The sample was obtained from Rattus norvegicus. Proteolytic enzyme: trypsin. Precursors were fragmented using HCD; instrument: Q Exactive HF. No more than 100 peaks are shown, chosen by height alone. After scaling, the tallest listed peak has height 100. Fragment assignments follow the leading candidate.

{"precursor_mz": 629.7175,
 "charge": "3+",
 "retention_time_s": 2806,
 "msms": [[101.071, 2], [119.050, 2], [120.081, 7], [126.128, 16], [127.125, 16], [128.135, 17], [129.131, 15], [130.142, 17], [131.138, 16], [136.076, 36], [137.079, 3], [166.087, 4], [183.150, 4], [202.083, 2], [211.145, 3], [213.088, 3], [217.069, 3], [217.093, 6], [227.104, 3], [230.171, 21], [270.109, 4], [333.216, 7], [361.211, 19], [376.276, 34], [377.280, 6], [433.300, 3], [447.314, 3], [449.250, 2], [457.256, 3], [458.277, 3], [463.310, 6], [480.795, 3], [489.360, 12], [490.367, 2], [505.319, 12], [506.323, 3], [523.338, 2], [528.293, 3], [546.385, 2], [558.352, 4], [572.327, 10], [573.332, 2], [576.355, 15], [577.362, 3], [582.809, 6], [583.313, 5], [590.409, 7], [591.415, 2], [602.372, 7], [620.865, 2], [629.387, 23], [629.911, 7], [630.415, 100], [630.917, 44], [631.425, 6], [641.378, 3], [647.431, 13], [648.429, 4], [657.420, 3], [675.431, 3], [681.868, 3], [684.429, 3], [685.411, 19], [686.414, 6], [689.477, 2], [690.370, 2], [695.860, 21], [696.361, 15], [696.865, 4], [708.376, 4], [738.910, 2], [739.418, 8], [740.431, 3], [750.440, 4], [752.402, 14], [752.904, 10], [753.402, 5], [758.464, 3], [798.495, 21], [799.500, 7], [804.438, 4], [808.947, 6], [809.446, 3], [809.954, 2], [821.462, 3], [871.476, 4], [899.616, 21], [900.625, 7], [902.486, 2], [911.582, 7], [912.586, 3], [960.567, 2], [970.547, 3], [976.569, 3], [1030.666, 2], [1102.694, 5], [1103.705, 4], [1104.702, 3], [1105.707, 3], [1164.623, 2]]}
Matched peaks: 376.276 [y1+ +K(+229.16)]; 489.360 [y2+ +I]; 590.409 [y3+ +T]; 647.431 [y4+ +G]; 976.569 [y7+ +SNQ]; 458.277 [b2+ +(+229.16)-VE]; 572.327 [b3+ +N]; 685.411 [b4+ +L]; 798.495 [b5+ +L]; 911.582 [b6+ +L]; 758.464 [y5-NH3+]; 101.071 [immonium Q]; 230.171 [whole tag]; 126.128 [tag reporter]; 127.125 [tag reporter]; 128.135 [tag reporter]; 129.131 [tag reporter]; 130.142 [tag reporter]; 131.138 [tag reporter]; 377.280 [y1+ isotope]; 490.367 [y2+ isotope]; 573.332 [b3+ isotope]; 591.415 [y3+ isotope]; 648.429 [y4+ isotope]; 686.414 [b4+ isotope]; 799.500 [b5+ isotope]; 912.586 [b6+ isotope]
Ranking:
1) (+229.16)-VENLLLSNQGTIK(+229.16) (confidence 99%)
Elemental formula: C78[13C]8H149N19[15N]2O25; Intensity explained: 34%; Bonds covered: 9 of 12; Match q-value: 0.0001; Organism: Rattus norvegicus; Order taken from the database: V1-E2, S7-Q9